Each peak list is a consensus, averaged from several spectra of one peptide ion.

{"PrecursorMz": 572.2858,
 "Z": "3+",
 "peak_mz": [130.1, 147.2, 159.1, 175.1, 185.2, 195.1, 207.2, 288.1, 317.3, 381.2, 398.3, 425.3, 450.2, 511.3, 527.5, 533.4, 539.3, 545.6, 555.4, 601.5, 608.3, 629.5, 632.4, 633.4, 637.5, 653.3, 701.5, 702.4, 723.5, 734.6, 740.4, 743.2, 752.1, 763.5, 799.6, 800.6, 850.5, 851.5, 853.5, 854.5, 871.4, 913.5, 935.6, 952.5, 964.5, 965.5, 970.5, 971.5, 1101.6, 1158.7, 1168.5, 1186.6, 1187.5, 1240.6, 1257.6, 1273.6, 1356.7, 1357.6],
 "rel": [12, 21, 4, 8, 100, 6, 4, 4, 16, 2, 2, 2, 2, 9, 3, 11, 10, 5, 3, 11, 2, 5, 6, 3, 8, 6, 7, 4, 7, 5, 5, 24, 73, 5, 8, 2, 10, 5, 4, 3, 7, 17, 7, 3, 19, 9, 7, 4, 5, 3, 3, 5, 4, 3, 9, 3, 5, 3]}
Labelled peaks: 147.2 y1 | 317.3 y3 | 159.1 y3 2+ | 632.4 y6 | 763.5 y7 | 850.5 y8 | 964.5 y9 | 1101.6 y10 | 1158.7 y11 | 1273.6 y12 | 637.5 y12 2+ | 752.1 y15 2+ | 952.5 b10 | 130.1 y1-NH3 | 743.2 y15-H2O 2+ | 799.6 y16-H2O 2+ | 195.1 b2-H2O | 935.6 b10-NH3 | 185.2 a2 | 533.4 y5 or b11-H2O 2+ | 539.3 b6-H2O or y16 3+ | 851.5 y8 M+1 | 965.5 y9 M+1
Ranked matches:
  VIGTADGHNSMVTDAVK 0.99
Calculated mass: 1713.8356 Da | Backbone bonds with an ion: 10 of 16 | Order not shown by the fragments: V1-I2, G3-A5, V12-D14, A15-V16

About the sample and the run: Sample source (organism): Zea mays. The peptide ions were fragmented by HCD. Fragment tolerance: 0.5 m/z.